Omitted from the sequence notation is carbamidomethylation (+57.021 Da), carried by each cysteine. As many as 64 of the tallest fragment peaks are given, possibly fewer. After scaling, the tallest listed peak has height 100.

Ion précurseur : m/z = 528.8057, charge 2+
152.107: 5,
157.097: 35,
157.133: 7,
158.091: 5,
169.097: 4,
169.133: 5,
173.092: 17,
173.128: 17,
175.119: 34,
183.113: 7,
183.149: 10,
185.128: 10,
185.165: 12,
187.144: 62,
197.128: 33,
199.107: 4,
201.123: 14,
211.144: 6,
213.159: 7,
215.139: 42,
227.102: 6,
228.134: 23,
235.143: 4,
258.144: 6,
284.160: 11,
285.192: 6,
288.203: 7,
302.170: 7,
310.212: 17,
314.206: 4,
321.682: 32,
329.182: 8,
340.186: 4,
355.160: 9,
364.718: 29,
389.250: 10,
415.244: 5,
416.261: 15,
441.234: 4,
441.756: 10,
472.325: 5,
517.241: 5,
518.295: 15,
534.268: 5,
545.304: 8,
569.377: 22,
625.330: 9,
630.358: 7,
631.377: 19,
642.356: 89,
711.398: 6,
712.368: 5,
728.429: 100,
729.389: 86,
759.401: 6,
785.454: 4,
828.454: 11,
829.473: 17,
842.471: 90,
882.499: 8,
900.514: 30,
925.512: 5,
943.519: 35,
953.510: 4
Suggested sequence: GVATPLETIR
Certainty: 99%
PTMs: none; Chemical formula: C46H81N13O15; Theoretical neutral mass: 1055.5975 Da; Matched intensity: 32%; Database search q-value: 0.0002; From protein: Putative pre-16S rRNA nuclease (SPO2350, Q5LQY2); Position in protein: 39-48; Species: Ruegeria pomeroyi; Stretches of unproven order: G1-V2
Fragment assignments:
152.107: 5 = unassigned,
157.097: 35 = b2,
157.133: 7 = unassigned,
158.091: 5 = y1-NH3,
169.097: 4 = unassigned,
169.133: 5 = unassigned,
173.092: 17 = unassigned,
173.128: 17 = unassigned,
175.119: 34 = y1,
183.113: 7 = unassigned,
183.149: 10 = unassigned,
185.128: 10 = unassigned,
185.165: 12 = unassigned,
187.144: 62 = unassigned,
197.128: 33 = unassigned,
199.107: 4 = unassigned,
201.123: 14 = unassigned,
211.144: 6 = unassigned,
213.159: 7 = unassigned,
215.139: 42 = unassigned,
227.102: 6 = unassigned,
228.134: 23 = b3,
235.143: 4 = unassigned,
258.144: 6 = unassigned,
284.160: 11 = unassigned,
285.192: 6 = unassigned,
288.203: 7 = y2,
302.170: 7 = unassigned,
310.212: 17 = unassigned,
314.206: 4 = unassigned,
321.682: 32 = unassigned,
329.182: 8 = b4,
340.186: 4 = int(PLE),
355.160: 9 = unassigned,
364.718: 29 = y6^2,
389.250: 10 = y3,
415.244: 5 = y7^2,
416.261: 15 = unassigned,
441.234: 4 = int(TPLE),
441.756: 10 = y8-H2O^2,
472.325: 5 = unassigned,
517.241: 5 = unassigned,
518.295: 15 = y4,
534.268: 5 = unassigned,
545.304: 8 = unassigned,
569.377: 22 = unassigned,
625.330: 9 = unassigned,
630.358: 7 = unassigned,
631.377: 19 = y5,
642.356: 89 = unassigned,
711.398: 6 = y6-NH3,
712.368: 5 = unassigned,
728.429: 100 = y6,
729.389: 86 = unassigned,
759.401: 6 = unassigned,
785.454: 4 = unassigned,
828.454: 11 = unassigned,
829.473: 17 = y7,
842.471: 90 = unassigned,
882.499: 8 = b9,
900.514: 30 = y8,
925.512: 5 = unassigned,
943.519: 35 = unassigned,
953.510: 4 = unassigned
Likely also present: ITLSPEQLR, charge 2, m/z 528.81; its peaks: b2 215.139, y3 416.261, y4 545.304, y5 642.356, y6 729.389, y7 842.471, y8 943.519

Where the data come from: Organisms in this study: Alteromonas macleodii and Ruegeria pomeroyi DSS-3. Sample conditions: strain: DSS-3; material: cells; medium: acetate. The sample was digested using trypsin. Note that the instrument was Orbitrap Fusion.